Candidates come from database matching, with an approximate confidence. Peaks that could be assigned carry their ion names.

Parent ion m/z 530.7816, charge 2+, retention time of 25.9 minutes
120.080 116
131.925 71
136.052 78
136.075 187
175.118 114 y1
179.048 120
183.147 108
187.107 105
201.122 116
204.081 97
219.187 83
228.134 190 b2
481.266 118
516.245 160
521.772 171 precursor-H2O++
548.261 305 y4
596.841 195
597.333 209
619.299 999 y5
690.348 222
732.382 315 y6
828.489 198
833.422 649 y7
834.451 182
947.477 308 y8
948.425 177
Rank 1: LNTLANVC[Carbamidomethyl]R
Conf.: very strong
Formula: C43H77N15O14S
Calculated monoisotopic mass: 1059.5495 Da
Mass error: -0.8 ppm
Intensity explained: 55%
Cleavages seen: 6 of 8
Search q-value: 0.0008
Protein: 2-oxoglutarate dehydrogenase, mitochondrial (Ogdh1, A8JNU6)
Protein positions: 310-318
Neutral mass: 1059.549 Da
Order not shown by the fragments: N6-C8

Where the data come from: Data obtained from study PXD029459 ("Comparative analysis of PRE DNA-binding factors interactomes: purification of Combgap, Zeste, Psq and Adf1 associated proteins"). The sample comes from Drosophila melanogaster. Conditions of this sample: strain: S2 cells; material: nuclear extract; extract: immunoprecipitation eluate. The proteins were cleaved with trypsin. Instrument | Orbitrap Fusion Lumos.